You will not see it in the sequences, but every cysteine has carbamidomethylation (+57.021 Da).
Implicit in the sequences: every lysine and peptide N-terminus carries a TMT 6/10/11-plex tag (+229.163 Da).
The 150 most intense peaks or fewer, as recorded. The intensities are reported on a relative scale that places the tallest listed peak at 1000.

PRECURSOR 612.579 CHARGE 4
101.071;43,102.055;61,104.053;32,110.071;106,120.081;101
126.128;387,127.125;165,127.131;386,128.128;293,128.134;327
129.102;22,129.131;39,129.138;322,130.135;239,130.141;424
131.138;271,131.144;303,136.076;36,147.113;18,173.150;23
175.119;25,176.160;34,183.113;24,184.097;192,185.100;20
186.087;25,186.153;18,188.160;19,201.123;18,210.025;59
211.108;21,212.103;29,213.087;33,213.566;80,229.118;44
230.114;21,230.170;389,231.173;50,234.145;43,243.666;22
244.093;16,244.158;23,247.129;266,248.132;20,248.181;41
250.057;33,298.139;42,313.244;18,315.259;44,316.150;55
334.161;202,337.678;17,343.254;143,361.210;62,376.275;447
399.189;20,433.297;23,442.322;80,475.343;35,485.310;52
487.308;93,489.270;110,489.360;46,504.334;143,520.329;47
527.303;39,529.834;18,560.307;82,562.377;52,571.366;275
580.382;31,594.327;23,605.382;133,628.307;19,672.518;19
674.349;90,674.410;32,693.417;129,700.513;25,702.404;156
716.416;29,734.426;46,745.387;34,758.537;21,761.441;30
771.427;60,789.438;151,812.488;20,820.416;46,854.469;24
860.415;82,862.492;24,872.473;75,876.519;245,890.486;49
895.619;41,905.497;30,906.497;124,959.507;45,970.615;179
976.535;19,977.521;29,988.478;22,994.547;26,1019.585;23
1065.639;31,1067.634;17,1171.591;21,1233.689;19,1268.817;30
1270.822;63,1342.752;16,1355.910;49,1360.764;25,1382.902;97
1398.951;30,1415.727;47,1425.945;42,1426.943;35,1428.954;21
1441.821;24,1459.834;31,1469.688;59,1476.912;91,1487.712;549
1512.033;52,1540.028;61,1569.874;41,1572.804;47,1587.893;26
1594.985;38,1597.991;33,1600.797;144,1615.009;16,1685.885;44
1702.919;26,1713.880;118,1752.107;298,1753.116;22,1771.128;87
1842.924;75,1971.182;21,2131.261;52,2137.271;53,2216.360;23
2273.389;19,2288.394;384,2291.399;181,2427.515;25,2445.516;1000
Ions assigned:
101.071 → imm(Q)
102.055 → imm(E)
104.053 → imm(M)
126.128 → tag reporter
127.125 → tag reporter
127.131 → tag reporter
128.128 → tag reporter
128.134 → tag reporter
129.131 → tag reporter
129.138 → tag reporter
130.135 → tag reporter
130.141 → tag reporter
131.138 → tag reporter
131.144 → tag reporter
230.170 → whole tag
231.173 → whole tag isotope
244.158 → y2-NH3++
361.210 → b1+
376.275 → y1+
487.308 → y2-NH3+
489.270 → b2+
504.334 → y2+
560.307 → b3+
605.382 → y3+
674.349 → b4+
716.416 → y4-H2O+
734.426 → y4+
745.387 → b5+
860.415 → b6+
988.478 → b7+
1342.752 → y9-H2O+
1360.764 → y9+
1441.821 → y10-H2O+
1459.834 → y10+
1487.712 → b11+
1569.874 → y11-H2O+
1572.804 → a12+
1587.893 → y11+
1600.797 → b12+
1685.885 → y12-NH3+
1702.919 → y12+
1713.880 → b13+
1842.924 → b14+
First choice: MQANADQVERDILETQK
Probability: 99%
Molecular formula: C97[13C]8H177N27[15N]2O35S; Source protein: Envoplakin (EVPL, Q92817); Residues: 46-62; Protein's organism: Homo sapiens; Precursor neutral mass: 2446.287 Da

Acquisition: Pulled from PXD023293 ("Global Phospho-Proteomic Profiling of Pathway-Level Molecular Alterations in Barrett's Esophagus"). The sample under study is from Homo sapiens. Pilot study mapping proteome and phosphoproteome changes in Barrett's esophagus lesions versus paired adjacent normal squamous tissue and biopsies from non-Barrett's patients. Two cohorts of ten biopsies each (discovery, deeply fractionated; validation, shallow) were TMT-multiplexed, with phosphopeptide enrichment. Recorded for this sample: material: esophageal biopsy; multiplexed: Barrett's esophagus, paired adjacent normal and non-Barrett's control biopsies. The protein sample was treated with trypsin for digestion. Instrument: Q Exactive HF-X. Fragment peaks have been charge-reduced to 1+ wherever their charge could be determined.